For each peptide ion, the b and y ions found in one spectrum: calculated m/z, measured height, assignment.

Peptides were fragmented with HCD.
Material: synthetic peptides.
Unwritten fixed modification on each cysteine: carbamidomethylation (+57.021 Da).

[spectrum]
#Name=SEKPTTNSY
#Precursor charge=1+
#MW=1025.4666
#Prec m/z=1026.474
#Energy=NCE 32
     Mass Intensity Annotation
=============================
  269.113         5      y(2)
  442.230         6      b(4)
  484.204         8      y(4)
  543.277         6      b(5)
  644.325        12      b(6)
  682.304       100      y(6)
  758.368         5      b(7)
  810.399        28      y(7)
  845.400         5      b(8)

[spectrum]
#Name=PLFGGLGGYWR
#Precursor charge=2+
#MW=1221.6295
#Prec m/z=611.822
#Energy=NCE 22
     Mass Intensity Annotation
=============================
  175.119         3      y(1)
  211.144        59      b(2)
  358.213        22      b(3)
  361.198         3      y(2)
  415.234         8      b(4)
  472.255         4      b(5)
  506.754        12    y(9)^2
  524.262         2      y(3)
  563.296         5   y(10)^2
  581.283         8      y(4)
  585.340        17      b(6)
  638.305        31      y(5)
  642.361         4      b(7)
  699.382         1      b(8)
  751.389         7      y(6)
  808.410        13      y(7)
  862.446         2      b(9)
  865.432        41      y(8)
 1012.500       100      y(9)
 1048.525         3     b(10)
 1125.584         9     y(10)

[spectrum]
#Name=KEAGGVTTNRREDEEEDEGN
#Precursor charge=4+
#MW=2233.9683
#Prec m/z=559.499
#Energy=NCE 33
     Mass Intensity Annotation
=============================
  133.061        61      y(1)
  190.082        14      y(2)
  258.145         4      b(2)
  329.182         2      b(3)
  443.225         4      b(5)
  472.239         3   b(13)^3
  542.293         1      b(6)
  558.268         9   b(15)^3
  601.282        18   b(16)^3
  639.624       100   b(17)^3
  682.638        34   b(18)^3
  701.646        36   b(19)^3
  707.855        13   b(13)^2
  772.377         3   b(14)^2
  836.898         3   b(15)^2
  901.419         5   b(16)^2
  958.933         6   b(17)^2

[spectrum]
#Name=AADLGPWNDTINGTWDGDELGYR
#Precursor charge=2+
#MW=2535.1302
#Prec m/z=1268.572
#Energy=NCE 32
     Mass Intensity Annotation
=============================
  175.119        18      y(1)
  258.108        36      b(3)
  338.182         7      y(2)
  395.204        49      y(3)
  428.214         8      b(5)
  508.288        25      y(4)
  637.330        44      y(5)
  809.379        89      y(7)
  924.406        42      y(8)
  940.416         7      b(9)
 1054.969        31   y(18)^2
 1083.480         7   y(19)^2
 1110.485        42      y(9)
 1211.533        27     y(10)
 1268.591       100     b(12)
 1382.597        96     y(12)
 1495.681        16     y(13)
 1596.729        22     y(14)
 1711.756         8     y(15)
 1825.799         8     y(16)

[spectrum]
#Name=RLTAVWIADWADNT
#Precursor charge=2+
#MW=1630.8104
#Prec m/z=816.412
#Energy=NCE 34
     Mass Intensity Annotation
=============================
  120.066         3      y(1)
  234.108        11      y(2)
  270.192         2      b(2)
  349.135         3      y(3)
  371.240         3      b(3)
  420.173         2      y(4)
  420.758         6    b(7)^2
  442.277        10      b(4)
  456.277         2    b(8)^2
  541.346        41      b(5)
  606.252         2      y(5)
  606.830         4   b(10)^2
  642.348         2   b(11)^2
  727.425        44      b(6)
  840.509        30      b(7)
  911.546        22      b(8)
 1026.573       100      b(9)
 1212.652        13     b(10)
 1283.690        12     b(11)
 1398.716        19     b(12)

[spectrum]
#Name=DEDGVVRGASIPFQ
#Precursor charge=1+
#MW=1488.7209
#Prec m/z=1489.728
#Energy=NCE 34
     Mass Intensity Annotation
=============================
  147.076         3      y(1)
  245.077         2      b(2)
  294.145         4      y(2)
  360.104         2      b(3)
  391.198        18      y(3)
  417.125         9      b(4)
  504.282         3      y(4)
  516.194        13      b(5)
  591.314         6      y(5)
  615.262         4      b(6)
  771.363        10      b(7)
  828.385         2      b(8)
  875.473         4      y(8)
  899.422         2      b(9)
  974.542         2      y(9)
  986.454         7     b(10)
 1073.610         2     y(10)
 1099.538         5     b(11)
 1130.632       100     y(11)
 1245.659        13     y(12)
 1343.659         6     b(13)
 1374.701        35     y(13)

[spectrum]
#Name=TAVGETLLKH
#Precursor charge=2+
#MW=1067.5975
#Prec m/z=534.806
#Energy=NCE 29
     Mass Intensity Annotation
=============================
  156.077        48      y(1)
  173.092       100      b(2)
  272.160        16      b(3)
  284.172        17      y(2)
  306.197         1    y(5)^2
  329.182         4      b(4)
  370.719         2    y(6)^2
  397.256         9      y(3)
  399.229        15    y(7)^2
  448.764        94    y(8)^2
  457.271         1    b(9)^2
  458.225         3      b(5)
  484.282        19    y(9)^2
  510.340         6      y(4)
  559.272         2      b(6)
  611.388        15      y(5)
  672.356         3      b(7)
  740.430         8      y(6)
  785.440         3      b(8)
  797.452        68      y(7)
  896.520        35      y(8)
  913.535         1      b(9)
  967.557         2      y(9)

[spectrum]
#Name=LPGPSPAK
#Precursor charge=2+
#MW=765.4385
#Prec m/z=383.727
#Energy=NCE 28
     Mass Intensity Annotation
=============================
  147.113         4      y(1)
  211.144         4      b(2)
  218.150         1      y(2)
  250.147         2    y(5)^2
  268.166         1      b(3)
  278.658         1    y(6)^2
  315.203         4      y(3)
  327.184       100    y(7)^2
  402.235         1      y(4)
  452.250         1      b(5)
  499.287         7      y(5)
  556.309        24      y(6)
  620.340         2      b(7)
  653.362        22      y(7)

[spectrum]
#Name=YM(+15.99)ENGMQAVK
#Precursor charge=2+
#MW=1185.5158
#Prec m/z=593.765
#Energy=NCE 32
     Mass Intensity Annotation
=============================
  147.113        29      y(1)
  246.181        16      y(2)
  311.106        28      b(2)
  317.218        18      y(3)
  440.149         8      b(3)
  445.277        12      y(4)
  512.234        10    y(9)^2
  611.213         3      b(5)
  633.339        25      y(6)
  742.253         4      b(6)
  747.382        39      y(7)
  870.312         2      b(7)
  876.424       100      y(8)
 1023.460        13      y(9)

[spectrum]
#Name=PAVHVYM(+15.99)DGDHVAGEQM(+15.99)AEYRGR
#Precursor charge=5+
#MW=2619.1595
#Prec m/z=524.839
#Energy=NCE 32
     Mass Intensity Annotation
=============================
  130.085         4    y(3)^3
  169.097        11      b(2)
  175.119         4      y(1)
  203.116         7    b(4)^2
  232.140         4      y(2)
  252.650         7    b(5)^2
  268.166         5      b(3)
  276.156        16    y(4)^2
  334.182        10    b(6)^2
  376.196         3    y(6)^2
  404.852        10   y(10)^3
  405.224        48      b(4)
  407.699         6    b(7)^2
  413.513        26   b(11)^3
  446.536         3   b(12)^3
  449.714         3    y(7)^2
  465.213         5    b(8)^2
  470.215         5   b(13)^3
  493.724         2    b(9)^2
  504.293        20      b(5)
  507.241        14   y(13)^3
  513.743         8    y(8)^2
  551.237        15   b(10)^2
  564.590        10   y(15)^3
  578.264         6    y(9)^2
  602.932         7   y(16)^3
  606.775        47   y(10)^2
  619.767        20   b(11)^2
  642.294       100   y(11)^2
  651.944        15   y(17)^3
  667.356        10      b(6)
  691.828        20   y(12)^2
  706.299        13   y(18)^3
  739.321         7   y(19)^3
  760.357         6   y(13)^2
  814.392         3      b(7)
  846.381         3   y(15)^2
  903.895         3   y(16)^2
 1101.467         8     b(10)

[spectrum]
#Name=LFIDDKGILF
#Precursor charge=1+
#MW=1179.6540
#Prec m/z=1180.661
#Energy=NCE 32
     Mass Intensity Annotation
=============================
  166.086         3      y(1)
  261.160        75      b(2)
  279.170         3      y(2)
  374.244         8      b(3)
  489.271        14      b(4)
  577.371        20      y(5)
  604.298        16      b(5)
  692.398         7      y(6)
  732.393        19      b(6)
  789.414       100      b(7)
  807.425         6      y(7)
  902.498        46      b(8)
  920.509         3      y(8)
 1015.582        15      b(9)

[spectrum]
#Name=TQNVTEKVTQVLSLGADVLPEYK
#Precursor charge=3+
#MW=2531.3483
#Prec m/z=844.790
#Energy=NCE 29
     Mass Intensity Annotation
=============================
  147.113        13      y(1)
  230.114        40      b(2)
  310.176        18      y(2)
  325.181         8    y(5)^2
  344.156        12      b(3)
  443.225        19      b(4)
  501.267         5    b(9)^2
  536.271       100      y(4)
  544.273         4      b(5)
  565.296        21   b(10)^2
  614.830        21   b(11)^2
  649.356        22      y(5)
  652.858         5   y(12)^2
  671.372         6   b(12)^2
  673.315         6      b(6)
  714.888         8   b(13)^2
  748.424         6      y(6)
  799.941         6   b(15)^2
  801.410         9      b(7)
  835.460         3   b(16)^2
  863.451        19      y(7)
  900.479        15      b(8)
  934.488        23      y(8)
  991.509        91      y(9)
 1045.573         4   y(19)^2
 1104.594        17     y(10)
 1129.585        11     b(10)
 1152.128         5   y(21)^2
 1191.626        32     y(11)
 1228.653         8     b(11)
 1304.710        11     y(12)
 1341.737         5     b(12)

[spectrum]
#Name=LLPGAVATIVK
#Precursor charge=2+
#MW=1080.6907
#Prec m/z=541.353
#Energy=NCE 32
     Mass Intensity Annotation
=============================
  147.113         7      y(1)
  227.175         8      b(2)
  246.181         3      y(2)
  428.269       100    y(9)^2
  460.313         3      y(4)
  531.350         5      y(5)
  630.419         4      y(6)
  701.456         5      y(7)
  723.440         1      b(8)
  758.477        18      y(8)
  855.530        25      y(9)